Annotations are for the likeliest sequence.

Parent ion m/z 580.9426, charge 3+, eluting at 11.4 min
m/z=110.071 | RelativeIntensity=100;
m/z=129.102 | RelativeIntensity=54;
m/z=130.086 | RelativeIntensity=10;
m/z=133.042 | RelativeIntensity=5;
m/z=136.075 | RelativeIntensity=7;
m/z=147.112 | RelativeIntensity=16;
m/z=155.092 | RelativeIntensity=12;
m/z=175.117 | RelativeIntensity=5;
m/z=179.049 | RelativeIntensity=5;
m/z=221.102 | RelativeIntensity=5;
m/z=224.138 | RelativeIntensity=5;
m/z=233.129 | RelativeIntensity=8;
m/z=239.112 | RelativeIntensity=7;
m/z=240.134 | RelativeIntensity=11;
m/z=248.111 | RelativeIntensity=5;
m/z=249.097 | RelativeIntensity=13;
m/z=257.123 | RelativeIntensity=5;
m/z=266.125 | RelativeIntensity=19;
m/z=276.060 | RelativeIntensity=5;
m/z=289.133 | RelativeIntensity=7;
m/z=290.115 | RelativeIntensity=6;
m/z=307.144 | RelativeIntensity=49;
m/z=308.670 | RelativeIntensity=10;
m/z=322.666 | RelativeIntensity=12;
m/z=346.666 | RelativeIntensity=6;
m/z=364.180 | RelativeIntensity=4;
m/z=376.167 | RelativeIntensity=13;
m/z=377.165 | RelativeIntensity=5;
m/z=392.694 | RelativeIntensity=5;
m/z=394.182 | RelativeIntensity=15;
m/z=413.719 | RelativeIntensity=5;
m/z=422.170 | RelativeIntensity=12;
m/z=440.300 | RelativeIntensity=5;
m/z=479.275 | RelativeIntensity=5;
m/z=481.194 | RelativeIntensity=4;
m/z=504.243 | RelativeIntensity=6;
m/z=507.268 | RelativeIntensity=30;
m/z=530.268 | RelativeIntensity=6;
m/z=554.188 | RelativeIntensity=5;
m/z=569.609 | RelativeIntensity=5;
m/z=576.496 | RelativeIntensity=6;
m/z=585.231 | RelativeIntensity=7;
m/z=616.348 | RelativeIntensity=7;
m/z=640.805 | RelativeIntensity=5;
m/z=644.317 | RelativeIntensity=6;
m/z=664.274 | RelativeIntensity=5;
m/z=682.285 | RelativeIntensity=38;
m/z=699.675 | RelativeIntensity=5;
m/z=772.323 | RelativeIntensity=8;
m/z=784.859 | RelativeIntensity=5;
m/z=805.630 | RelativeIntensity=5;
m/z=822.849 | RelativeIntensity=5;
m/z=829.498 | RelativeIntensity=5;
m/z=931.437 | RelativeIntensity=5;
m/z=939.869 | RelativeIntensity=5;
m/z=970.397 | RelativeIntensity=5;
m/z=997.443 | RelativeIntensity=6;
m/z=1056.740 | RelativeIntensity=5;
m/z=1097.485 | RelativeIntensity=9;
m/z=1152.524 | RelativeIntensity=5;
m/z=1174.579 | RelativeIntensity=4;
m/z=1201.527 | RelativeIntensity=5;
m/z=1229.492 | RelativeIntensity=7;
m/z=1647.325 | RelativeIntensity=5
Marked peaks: 110.071 -> imm H, 129.102 -> y1-H2O+, 130.086 -> y1-NH3+, 133.042 -> imm C(cam), 136.075 -> imm Y, 147.112 -> y1+, 221.102 -> internal-HT-H2O, 239.112 -> internal-HT, 248.111 -> b2-H2O+, 249.097 -> b2-NH3+, 257.123 -> internal-QQ, 266.125 -> b2+, 289.133 -> y2-H2O+, 290.115 -> y2-NH3+, 307.144 -> y2+, 322.666 -> b5++, 364.180 -> b6-H2O++, 376.167 -> b3-H2O+, 392.694 -> b7-H2O++, 394.182 -> b3+, 422.170 -> y3+, 504.243 -> internal-KPYD, 507.268 -> b4+, 530.268 -> b9++, 585.231 -> y4+, 644.317 -> b5+, 664.274 -> y5-H2O+, 682.285 -> y5+, 931.437 -> b8+, 1097.485 -> y9+
Likeliest peptide: HQQIHTGEKPYDC(cam)K 99%
Mods: carbamidomethylation on C13
Molecular formula: C74H113N23O24S
Calculated monoisotopic mass: 1739.8050 Da
Precursor error: +0.6 ppm
Explained intensity: 71%
Bond coverage: 10 of 13
Residues the ladder does not order: H1-Q2, T6-E8

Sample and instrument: The sample: run type: standard. Fragmentation mode: HCD. Origin: chemical peptide synthesis.